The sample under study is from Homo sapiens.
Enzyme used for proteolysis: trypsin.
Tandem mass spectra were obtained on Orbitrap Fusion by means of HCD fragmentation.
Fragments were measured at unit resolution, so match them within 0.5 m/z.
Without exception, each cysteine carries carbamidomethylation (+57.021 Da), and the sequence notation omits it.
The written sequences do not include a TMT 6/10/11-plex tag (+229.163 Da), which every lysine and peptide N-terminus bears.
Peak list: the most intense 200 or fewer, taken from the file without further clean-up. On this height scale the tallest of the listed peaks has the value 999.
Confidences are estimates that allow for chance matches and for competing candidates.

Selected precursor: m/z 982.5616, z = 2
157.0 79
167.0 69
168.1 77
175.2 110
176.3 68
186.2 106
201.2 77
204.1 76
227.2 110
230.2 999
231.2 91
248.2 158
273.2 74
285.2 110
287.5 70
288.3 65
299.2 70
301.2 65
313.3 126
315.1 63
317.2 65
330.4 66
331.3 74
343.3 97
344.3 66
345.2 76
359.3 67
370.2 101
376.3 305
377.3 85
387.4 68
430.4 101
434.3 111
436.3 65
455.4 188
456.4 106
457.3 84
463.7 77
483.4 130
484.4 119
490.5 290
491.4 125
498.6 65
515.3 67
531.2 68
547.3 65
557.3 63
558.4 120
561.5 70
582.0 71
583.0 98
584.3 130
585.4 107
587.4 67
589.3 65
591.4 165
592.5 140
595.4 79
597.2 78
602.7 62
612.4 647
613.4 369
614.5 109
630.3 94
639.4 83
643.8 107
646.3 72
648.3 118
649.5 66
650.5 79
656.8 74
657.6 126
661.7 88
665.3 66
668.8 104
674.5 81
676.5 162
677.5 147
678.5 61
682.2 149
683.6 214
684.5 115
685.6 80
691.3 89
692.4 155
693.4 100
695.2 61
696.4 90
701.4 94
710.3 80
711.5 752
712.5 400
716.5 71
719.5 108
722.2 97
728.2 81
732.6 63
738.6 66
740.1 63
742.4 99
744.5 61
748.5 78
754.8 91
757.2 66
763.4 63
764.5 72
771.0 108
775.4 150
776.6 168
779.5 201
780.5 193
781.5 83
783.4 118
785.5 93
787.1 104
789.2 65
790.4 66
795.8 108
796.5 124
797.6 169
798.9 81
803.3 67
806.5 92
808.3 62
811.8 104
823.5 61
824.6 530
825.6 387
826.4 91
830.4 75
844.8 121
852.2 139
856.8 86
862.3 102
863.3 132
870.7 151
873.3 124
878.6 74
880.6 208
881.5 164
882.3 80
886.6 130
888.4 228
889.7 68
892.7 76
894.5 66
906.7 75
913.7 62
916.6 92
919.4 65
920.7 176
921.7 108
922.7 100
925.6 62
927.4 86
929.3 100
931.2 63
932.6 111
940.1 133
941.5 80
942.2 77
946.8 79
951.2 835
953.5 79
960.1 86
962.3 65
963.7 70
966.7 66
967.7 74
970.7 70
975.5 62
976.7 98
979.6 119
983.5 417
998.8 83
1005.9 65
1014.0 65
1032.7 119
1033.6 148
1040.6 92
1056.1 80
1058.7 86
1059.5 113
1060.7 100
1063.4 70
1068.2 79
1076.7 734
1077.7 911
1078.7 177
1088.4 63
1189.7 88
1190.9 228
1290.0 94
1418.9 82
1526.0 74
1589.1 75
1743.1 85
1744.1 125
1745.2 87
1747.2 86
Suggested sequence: M(ox)GLEVIPVTSTTNK [very likely, 90%]
Calculated mass: 1963.1066 Da
Precursor mass error: +1.1 ppm
Intensity explained: 13%
Taxon: Homo sapiens
Assignments: 359.3 y(1)-NH3; 376.3 y(1); 377.3 b(1); 434.3 b(2); 490.5 y(2) or y(7)++; 547.3 b(3); 591.4 y(3); 595.4 y(9)++; 674.5 y(4)-H2O; 676.5 b(4); 692.4 y(4); 775.4 b(5); 779.5 y(5); 880.6 y(6); 967.7 b(7)-H2O; 979.6 y(7); 1058.7 y(8)-H2O; 1076.7 y(8); 1189.7 y(9)